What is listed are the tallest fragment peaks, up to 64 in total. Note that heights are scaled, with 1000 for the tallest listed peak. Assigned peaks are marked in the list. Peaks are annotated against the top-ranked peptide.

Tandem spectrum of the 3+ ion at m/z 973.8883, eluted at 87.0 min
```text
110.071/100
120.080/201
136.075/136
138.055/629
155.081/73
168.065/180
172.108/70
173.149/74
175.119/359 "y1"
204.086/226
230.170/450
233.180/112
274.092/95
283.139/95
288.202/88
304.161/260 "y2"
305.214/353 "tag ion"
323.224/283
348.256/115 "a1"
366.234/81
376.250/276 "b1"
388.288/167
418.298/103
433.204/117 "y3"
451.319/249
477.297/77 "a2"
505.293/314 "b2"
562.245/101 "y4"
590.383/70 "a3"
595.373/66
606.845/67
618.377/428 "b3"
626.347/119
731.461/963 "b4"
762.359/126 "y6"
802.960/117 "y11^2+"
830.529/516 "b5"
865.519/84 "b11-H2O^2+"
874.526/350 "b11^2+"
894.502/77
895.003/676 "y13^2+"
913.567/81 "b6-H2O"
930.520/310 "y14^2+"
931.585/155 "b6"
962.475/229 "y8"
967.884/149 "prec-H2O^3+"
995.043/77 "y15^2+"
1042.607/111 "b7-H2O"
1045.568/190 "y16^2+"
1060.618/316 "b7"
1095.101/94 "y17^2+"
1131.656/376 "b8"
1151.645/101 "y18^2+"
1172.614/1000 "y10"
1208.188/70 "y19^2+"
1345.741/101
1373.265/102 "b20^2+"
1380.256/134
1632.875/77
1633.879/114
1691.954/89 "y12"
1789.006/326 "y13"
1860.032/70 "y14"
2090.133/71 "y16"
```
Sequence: [+304.2071]-AELLVTEAPSK[+304.2071]PITVTVEEQ[+0.9840]R
Probability correct: 99%
Modified residues: a TMTpro tag on the N-terminus, a TMTpro tag on K11 and deamidation on Q20
Chemical formula: C117[13C]14H221N27[15N]4O42
Monoisotopic mass: 2918.6461 Da
Backbone bonds with an ion: 17 of 20
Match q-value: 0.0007
Neutral mass: 2918.643 Da
Order not fixed by the main ion series: P12-I13, T14-V15, T16-V17

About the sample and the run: The specimen is from Homo sapiens. The digesting enzyme was trypsin. Note that the data were acquired on Orbitrap Exploris 480 with HCD fragmentation.